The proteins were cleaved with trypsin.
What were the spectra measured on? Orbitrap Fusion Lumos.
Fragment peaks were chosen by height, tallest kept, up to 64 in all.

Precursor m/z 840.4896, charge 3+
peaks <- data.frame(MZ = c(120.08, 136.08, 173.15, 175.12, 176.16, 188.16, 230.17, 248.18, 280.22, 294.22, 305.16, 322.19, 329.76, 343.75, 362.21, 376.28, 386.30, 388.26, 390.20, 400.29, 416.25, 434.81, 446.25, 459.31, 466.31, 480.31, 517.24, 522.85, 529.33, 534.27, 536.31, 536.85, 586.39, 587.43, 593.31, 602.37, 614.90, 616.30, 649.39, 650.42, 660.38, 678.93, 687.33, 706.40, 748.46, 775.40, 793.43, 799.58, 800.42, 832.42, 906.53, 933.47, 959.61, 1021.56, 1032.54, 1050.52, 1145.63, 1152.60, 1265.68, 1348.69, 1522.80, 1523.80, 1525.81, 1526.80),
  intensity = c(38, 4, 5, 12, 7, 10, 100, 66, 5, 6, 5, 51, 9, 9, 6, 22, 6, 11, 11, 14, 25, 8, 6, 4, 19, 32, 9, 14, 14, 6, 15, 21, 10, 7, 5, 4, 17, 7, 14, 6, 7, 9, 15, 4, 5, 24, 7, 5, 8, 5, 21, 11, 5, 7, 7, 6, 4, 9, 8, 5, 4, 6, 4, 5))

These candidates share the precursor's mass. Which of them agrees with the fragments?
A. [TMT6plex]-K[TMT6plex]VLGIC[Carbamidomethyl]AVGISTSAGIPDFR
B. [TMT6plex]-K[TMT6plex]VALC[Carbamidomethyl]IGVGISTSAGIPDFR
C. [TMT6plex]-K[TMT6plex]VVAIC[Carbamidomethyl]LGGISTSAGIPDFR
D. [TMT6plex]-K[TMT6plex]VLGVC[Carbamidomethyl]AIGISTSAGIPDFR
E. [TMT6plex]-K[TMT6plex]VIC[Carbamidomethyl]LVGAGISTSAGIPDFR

E - [TMT6plex]-K[TMT6plex]VIC[Carbamidomethyl]LVGAGISTSAGIPDFR. Totals of matched b and y ions: 13 for A, 10 for B, 11 for C, 13 for D and 18 for E.

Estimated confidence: secure, 99%
Fragment annotation: 120.08 (imm. F), 175.12 (y1), 230.17 (cleaved tag), 294.22 (b1^2), 305.16 (y2-17), 322.19 (y2), 343.75 (b2^2), 400.29 (b3^2), 480.31 (b4^2), 517.24 (y4-17), 534.27 (y4), 536.85 (b5^2), 586.39 (b6^2), 587.43 (b1), 614.90 (b7^2), 650.42 (b8^2), 678.93 (b9^2), 775.40 (y7), 799.58 (b3), 959.61 (b4), 1050.52 (y10), 1348.69 (y14)
Apparently also in the isolation window: [TMT6plex]-WLMDGTVLC[Carbamidomethyl]K[TMT6plex] [z=2] - 376.28 (y1), 529.33 (b2), 536.31 (y2), 649.39 (y3), 660.38 (b3), 748.46 (y4), 832.42 (b5), 906.53 (y6), 933.47 (b6), 1021.56 (y7), 1032.54 (b7), 1145.63 (b8), 1152.60 (y8), 1265.68 (y9)